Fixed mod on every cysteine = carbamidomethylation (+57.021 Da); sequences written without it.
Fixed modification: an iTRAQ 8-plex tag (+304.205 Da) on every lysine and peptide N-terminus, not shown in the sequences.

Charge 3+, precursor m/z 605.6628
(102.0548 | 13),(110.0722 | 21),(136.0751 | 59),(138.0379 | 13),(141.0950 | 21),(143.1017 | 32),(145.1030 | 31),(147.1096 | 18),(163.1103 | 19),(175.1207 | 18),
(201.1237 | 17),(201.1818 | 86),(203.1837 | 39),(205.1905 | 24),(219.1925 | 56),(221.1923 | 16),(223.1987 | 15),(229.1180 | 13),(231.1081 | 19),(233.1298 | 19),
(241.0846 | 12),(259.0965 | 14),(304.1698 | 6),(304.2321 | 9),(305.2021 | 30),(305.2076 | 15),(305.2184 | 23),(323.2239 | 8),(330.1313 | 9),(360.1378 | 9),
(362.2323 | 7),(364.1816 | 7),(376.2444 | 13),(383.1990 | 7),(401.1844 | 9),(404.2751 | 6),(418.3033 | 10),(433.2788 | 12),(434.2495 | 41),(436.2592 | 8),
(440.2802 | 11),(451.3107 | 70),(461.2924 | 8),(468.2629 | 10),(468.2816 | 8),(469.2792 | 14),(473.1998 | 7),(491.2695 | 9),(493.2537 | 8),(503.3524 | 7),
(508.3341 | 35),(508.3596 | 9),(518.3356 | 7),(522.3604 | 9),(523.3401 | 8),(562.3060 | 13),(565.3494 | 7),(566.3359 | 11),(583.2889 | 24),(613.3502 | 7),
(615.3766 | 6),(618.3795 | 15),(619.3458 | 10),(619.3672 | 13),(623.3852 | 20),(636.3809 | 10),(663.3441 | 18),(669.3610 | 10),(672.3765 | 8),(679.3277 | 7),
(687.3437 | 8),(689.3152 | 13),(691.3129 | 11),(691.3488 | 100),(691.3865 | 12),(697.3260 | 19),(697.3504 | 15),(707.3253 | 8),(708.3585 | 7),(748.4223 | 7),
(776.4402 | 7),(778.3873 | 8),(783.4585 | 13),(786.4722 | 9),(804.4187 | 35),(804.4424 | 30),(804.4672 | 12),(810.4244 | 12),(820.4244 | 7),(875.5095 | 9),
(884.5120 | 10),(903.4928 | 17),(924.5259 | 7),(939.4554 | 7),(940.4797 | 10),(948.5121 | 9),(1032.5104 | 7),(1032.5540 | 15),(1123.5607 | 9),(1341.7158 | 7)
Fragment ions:
y1 +K: 451.3107
y2 +G: 508.3341
y3 +Q: 636.3809
y4 +F: 783.4585
y9++: 691.3865
b1 +E: 434.2495
b2 +Q: 562.3060
b3 +E: 691.3488
b4 +L: 804.4424
b5 +V: 903.4928
b6 +E: 1032.5540
y3-H2O: 618.3795
y3-NH3: 619.3672
a3: 663.3441
a4: 776.4402
a5: 875.5095
immonium E: 102.0548
tag ion: 305.2076
Candidates, best first:
#1 EQELVEFQGK (99%)
Modified residues: only the fixed ones
Elemental formula: C67[13C]14H131N19[15N]2O25
Calculated mass: 1814.0035 Da
Share of listed intensity explained: 27%
Cleavages seen: 9 of 9
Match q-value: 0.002
Measured neutral mass: 1813.967 Da

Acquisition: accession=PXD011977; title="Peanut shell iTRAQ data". The sample comes from Arachis hypogaea. Recorded for this sample: run type: fraction series; material: shell; extract: high-pH reversed-phase peptide fraction; itraq channels: mixed treatment conditions. Peptides were generated by digestion with trypsin. MS/MS acquired on TripleTOF 5600.